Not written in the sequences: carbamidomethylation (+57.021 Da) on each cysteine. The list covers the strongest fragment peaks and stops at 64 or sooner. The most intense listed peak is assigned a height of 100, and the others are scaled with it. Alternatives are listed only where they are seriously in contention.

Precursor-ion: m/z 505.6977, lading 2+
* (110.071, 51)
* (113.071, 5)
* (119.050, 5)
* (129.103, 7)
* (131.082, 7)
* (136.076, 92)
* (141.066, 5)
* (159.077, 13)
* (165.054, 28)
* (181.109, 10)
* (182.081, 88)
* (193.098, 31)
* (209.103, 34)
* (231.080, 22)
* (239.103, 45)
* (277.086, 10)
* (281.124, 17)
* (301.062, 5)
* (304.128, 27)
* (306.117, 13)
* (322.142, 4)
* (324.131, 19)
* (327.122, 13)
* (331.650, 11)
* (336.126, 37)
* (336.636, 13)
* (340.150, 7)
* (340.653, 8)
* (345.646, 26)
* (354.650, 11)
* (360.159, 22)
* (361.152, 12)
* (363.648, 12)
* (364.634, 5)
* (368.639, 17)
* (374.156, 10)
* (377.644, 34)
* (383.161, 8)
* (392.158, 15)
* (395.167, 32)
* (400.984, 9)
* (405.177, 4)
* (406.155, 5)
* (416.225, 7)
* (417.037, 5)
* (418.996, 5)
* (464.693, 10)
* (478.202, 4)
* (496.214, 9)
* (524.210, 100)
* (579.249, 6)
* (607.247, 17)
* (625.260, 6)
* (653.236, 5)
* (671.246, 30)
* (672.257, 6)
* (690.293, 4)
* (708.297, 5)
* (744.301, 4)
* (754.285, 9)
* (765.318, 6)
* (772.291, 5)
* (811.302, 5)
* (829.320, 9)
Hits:
  HADAEM(+15.99)TGY (99%)
Modifications: oxidation on M6 | Precursor mass error: -0.3 ppm | Cleavages seen: 7 of 8 | Measured neutral mass: 1009.381 Da | Termini: one end was not made by the enzyme
Assignments: 524.210 (b5) | 136.076 (imm(Y)) | 182.081 (y1) | 110.071 (imm(H)) | 239.103 (y2) | 336.126 (b6 2+) | 209.103 (b2) | 377.644 (b7-H2O 2+) | 395.167 (b4) | 671.246 (b6) | 324.131 (b3) | 607.247 (b6-CH4SO) | 159.077 (internal TG) | 306.117 (b3-H2O) | 327.122 (b6-H2O 2+) | 277.086 (internal EM(+15.99)) | 181.109 (a2) | 754.285 (b7-H2O) | 829.320 (b8) | 496.214 (a5) | 340.150 (y3) | 131.082 (internal TG-CO) | 765.318 (b8-CH4SO) | 811.302 (b8-H2O) | 772.291 (b7) | 406.155 (b8-H2O 2+) | 653.236 (b6-H2O) | 708.297 (b7-CH4SO) | 141.066 (internal TG-H2O) | 322.142 (y3-H2O) | 744.301 (a7)

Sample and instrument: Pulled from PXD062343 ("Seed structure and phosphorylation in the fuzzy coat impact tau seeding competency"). The sample comes from Homo sapiens. The study asks how tau filament core structure and phosphorylation of the disordered fuzzy coat affect tau seeding in primary neurons and mice. For the proteomics part, tau was phosphorylated in vitro with single kinases (CK1 delta, GSK3 beta, SAPK4) or a combination of all three. Excised gel bands were analysed by LC-MS/MS to map phosphorylation sites against untreated tau, with one run per treatment. Recorded for this sample: treatment: SAPK4 (MAPK13) kinase. Protein digestion was performed with trypsin. Which instrument and fragmentation? Orbitrap Exploris 480 and HCD.